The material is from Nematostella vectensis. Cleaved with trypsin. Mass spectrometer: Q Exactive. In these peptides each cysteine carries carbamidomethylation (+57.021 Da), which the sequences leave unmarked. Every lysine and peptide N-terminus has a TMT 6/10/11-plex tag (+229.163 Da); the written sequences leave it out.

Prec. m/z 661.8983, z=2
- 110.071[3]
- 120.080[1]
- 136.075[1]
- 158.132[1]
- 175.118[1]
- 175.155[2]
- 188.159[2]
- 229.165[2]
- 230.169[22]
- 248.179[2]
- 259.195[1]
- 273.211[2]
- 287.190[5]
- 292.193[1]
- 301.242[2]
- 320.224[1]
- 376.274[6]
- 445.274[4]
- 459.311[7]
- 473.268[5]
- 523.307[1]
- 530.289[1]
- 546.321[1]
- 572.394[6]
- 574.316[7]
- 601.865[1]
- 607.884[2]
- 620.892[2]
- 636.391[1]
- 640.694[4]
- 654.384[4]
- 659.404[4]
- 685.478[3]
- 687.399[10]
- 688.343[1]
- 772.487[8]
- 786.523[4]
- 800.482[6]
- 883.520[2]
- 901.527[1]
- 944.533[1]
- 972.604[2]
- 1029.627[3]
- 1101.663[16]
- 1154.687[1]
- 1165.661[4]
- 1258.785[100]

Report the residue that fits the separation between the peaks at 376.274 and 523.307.
That is a gap of 147.033, so it matches methionine (M) with oxidation (residue mass 147.035).

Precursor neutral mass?
1321.782 Da, i.e. (m/z − 1.00728) × 2.

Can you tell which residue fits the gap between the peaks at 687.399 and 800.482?
Between the peaks lies a gap of 113.083, matching leucine or isoleucine (L/I), for which the residue mass is 113.084.

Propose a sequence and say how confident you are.
GWTIIM(ox)K
Confidence: near certain

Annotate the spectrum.
230.17	cleaved tag
687.40	b4
772.49	a5
459.31	y2-64
574.32	b3
800.48	b5
376.27	y1
572.39	y3-64
287.19	b1
473.27	b2
659.40	a4
445.27	a2
786.52	y5-64
685.48	y4-64
972.60	y6-64
883.52	b6-64
546.32	a3
523.31	y2
636.39	y3
259.20	a1